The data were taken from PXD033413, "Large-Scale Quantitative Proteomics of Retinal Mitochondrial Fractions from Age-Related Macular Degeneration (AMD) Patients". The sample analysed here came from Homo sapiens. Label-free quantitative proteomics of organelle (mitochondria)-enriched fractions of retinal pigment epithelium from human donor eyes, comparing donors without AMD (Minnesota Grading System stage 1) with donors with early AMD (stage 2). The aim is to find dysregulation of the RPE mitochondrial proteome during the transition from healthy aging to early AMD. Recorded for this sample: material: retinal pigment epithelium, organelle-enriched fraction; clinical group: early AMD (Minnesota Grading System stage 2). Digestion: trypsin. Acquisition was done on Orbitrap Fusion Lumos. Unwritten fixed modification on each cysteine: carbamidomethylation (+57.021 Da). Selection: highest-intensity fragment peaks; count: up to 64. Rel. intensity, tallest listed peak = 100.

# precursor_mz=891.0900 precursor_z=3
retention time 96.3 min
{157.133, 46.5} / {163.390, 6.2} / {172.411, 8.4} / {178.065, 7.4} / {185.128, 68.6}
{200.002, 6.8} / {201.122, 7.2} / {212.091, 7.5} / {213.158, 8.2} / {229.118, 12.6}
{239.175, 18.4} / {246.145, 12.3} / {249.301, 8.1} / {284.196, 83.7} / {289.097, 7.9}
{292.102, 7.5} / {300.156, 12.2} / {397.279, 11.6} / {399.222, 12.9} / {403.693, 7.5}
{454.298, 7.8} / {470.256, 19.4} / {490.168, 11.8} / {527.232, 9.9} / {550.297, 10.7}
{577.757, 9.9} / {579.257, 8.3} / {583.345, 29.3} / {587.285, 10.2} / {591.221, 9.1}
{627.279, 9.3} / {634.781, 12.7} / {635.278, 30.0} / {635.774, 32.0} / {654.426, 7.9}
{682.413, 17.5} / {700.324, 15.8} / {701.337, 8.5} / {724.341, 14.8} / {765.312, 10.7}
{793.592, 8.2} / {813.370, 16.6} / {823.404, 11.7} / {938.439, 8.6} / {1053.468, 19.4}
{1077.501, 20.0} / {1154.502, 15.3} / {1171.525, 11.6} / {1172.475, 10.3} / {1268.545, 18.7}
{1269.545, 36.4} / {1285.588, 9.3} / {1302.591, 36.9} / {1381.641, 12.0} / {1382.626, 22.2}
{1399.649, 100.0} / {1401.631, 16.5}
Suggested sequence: ALVIGEVTSGGCQPPQTYHVDDTNL - high, 90%
Modified residues: only the fixed ones
Explained intensity: 55%
Source protein: Retinol-binding protein 3 (RBP3, P10745)
Protein positions: 1164-1188
Termini: one end was not made by the enzyme
Order not shown by the fragments: A1-L2, T8-Q13, P15-Y18, H19-T23, N24-L25
Explained peaks:
  157.133 a2
  185.128 b2
  201.122 int VT
  213.158 int LV
  229.118 y2-NH3
  246.145 y2
  284.196 b3
  289.097 int CQ
  300.156 int IGE
  397.279 b4
  399.222 int VIGE
  454.298 b5
  583.345 b6
  682.413 b7
  700.324 y12^2
  724.341 int PPQTYH
  813.370 y7
  1302.591 y11
  1381.641 y12-H2O
  1382.626 y12-NH3
  1399.649 y12